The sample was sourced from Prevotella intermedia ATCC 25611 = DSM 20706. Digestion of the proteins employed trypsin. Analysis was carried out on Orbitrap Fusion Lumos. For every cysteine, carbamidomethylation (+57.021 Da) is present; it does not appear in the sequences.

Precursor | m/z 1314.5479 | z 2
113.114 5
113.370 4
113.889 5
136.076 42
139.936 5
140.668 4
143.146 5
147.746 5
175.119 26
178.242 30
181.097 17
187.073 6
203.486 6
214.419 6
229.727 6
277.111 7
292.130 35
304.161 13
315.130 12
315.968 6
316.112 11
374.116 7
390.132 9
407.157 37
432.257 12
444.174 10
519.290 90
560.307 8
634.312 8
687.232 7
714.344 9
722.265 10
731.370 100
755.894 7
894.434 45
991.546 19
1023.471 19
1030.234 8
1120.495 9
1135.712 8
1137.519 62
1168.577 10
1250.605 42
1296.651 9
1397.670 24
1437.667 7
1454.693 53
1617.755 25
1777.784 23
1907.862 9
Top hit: YQDAEDECYGFINEYPDSKER
Posterior probability: 0.99
Chemical formula: C113H158N28O43S; Error: +2.1 ppm; Intensity explained: 78%
Fragment assignments: 175.12 (y1), 304.16 (y2), 432.26 (y3), 519.29 (y4), 634.31 (y5), 731.37 (y6), 894.43 (y7), 1023.47 (y8), 1137.52 (y9), 1250.61 (y10), 1397.67 (y11), 1454.69 (y12), 1617.76 (y13), 1777.78 (y14), 292.13 (b2), 407.16 (b3), 722.27 (b6), 714.34 (y6-NH3), 1120.50 (y9-NH3), 1437.67 (y12-NH3), 390.13 (b3-NH3), 187.07 (internal DA), 315.13 (internal QDA), 316.11 (internal DAE), 444.17 (internal QDAE), 136.08 (Y immonium)